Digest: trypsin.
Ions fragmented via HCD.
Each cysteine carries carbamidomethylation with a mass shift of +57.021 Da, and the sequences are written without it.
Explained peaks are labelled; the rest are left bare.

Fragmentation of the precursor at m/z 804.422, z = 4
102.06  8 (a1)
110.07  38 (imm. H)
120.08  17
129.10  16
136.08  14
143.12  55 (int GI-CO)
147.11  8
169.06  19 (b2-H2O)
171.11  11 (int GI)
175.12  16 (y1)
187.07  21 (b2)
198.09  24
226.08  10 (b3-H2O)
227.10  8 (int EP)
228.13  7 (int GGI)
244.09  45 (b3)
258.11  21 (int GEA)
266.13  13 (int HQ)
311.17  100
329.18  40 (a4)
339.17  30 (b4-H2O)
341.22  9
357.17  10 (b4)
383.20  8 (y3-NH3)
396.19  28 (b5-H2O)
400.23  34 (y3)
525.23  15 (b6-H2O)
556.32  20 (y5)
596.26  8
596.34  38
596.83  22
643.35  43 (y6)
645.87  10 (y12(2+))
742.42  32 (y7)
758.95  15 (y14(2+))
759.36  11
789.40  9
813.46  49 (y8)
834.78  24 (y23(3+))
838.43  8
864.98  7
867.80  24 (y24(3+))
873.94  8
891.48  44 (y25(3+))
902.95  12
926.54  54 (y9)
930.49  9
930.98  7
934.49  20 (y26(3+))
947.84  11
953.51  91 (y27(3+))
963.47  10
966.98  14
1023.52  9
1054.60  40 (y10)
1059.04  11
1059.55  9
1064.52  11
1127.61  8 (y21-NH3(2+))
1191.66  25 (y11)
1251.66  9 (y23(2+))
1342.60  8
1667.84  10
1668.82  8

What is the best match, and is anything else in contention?
EGGIGEAVCAAVSREPDILVHQLAVSGVPQR, secure, 99%

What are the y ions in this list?
y1, y3, y5, y6, y7, y8, y9, y10, y11, y12, y14, y23, y24, y25, y26 and y27.

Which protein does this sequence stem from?
Transketolase-like protein 2 (TKTL2, Q9H0I9), residues 569 to 599.

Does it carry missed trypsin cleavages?
1 in total, after R14.

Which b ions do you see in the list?
b2, b3 and b4.